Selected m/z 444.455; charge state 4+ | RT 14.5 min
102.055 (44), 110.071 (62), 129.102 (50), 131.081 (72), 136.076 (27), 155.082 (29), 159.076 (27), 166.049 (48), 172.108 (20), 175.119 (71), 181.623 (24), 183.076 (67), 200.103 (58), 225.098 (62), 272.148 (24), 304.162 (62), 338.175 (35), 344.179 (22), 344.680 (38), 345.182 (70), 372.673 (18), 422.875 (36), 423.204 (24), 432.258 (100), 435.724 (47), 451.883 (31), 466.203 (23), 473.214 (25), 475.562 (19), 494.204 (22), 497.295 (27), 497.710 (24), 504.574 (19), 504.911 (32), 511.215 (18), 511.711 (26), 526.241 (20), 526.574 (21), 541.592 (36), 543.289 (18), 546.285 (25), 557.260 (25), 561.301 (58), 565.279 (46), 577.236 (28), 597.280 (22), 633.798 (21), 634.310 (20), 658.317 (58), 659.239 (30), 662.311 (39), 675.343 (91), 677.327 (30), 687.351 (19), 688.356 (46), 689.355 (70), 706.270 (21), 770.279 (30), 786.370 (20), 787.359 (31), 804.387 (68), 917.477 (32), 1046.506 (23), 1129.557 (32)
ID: AQSASHM[Oxidation]ELENEKER (confidence 99%)
Formula: C70H115N23O29S | Monoisotopic mass: 1773.7952 Da | Share of listed intensity explained: 45% | Backbone bonds with an ion: 11 of 14 | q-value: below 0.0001 | Order not fixed by the main ion series: A1-Q2, S3-A4, S5-H6
Marked peaks:
* 102.055 = immonium E
* 110.071 = immonium H
* 172.108 = a2
* 175.119 = y1
* 183.076 = b2-NH3
* 200.103 = b2
* 272.148 = y4-H2O++
* 304.162 = y2
* 338.175 = y5++
* 432.258 = y3
* 473.214 = y11+++
* 543.289 = y4-H2O
* 561.301 = y4
* 565.279 = y9-CH4SO++
* 597.280 = y9++
* 658.317 = y5-NH3
* 675.343 = y5
* 786.370 = y6-H2O
* 787.359 = y6-NH3
* 804.387 = y6
* 917.477 = y7
* 1046.506 = y8
* 1129.557 = y9-CH4SO

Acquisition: Derived from Arabidopsis thaliana. Sample details: genotype: DCS1 overexpression (YFP tag); treatment: immunoprecipitation bait DCS1 (YFP tag). Digestion: trypsin. Acquired on Orbitrap Fusion with HCD.